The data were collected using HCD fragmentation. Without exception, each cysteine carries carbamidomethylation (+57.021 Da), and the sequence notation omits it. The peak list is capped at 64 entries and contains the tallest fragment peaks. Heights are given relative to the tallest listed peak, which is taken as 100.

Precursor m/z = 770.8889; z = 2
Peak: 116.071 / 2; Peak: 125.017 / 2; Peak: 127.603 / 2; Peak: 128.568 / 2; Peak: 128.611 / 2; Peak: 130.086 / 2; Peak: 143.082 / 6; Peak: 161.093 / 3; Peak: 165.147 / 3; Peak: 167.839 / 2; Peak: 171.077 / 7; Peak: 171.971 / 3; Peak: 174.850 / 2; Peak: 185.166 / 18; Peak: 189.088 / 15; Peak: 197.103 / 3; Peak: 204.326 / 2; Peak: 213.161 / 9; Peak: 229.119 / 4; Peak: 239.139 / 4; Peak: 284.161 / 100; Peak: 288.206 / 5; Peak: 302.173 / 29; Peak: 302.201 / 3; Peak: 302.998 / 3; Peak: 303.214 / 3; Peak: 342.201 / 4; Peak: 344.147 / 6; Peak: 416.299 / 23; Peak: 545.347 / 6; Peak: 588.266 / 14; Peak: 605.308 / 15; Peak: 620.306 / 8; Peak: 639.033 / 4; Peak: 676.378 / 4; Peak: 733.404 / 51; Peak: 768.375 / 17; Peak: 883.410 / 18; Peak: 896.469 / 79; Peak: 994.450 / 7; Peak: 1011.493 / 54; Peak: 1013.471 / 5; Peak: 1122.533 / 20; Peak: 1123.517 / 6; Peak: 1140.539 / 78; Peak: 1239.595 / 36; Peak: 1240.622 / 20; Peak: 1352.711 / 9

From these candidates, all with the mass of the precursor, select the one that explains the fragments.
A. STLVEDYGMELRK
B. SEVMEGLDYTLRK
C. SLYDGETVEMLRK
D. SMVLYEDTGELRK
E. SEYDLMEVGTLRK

STLVEDYGMELRK, option A.

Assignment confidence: 99%
Explained peaks: 284.161 (b3-H2O) | 896.469 (y7) | 1140.539 (y9) | 1011.493 (y8) | 733.404 (y6) | 1239.595 (y10) | 302.173 (b3) | 416.299 (y3) | 1122.533 (y9-H2O) | 185.166 (internal LV-CO) | 189.088 (b2) | 213.161 (internal LV) | 620.306 (y10++) | 171.077 (b2-H2O) | 344.147 (internal VED) | 1123.517 (y9-NH3) | 545.347 (y4) | 342.201 (internal LVE) | 676.378 (y5) | 229.119 (internal VE) | 303.214 (y2) | 161.093 (a2) | 130.086 (y1-NH3)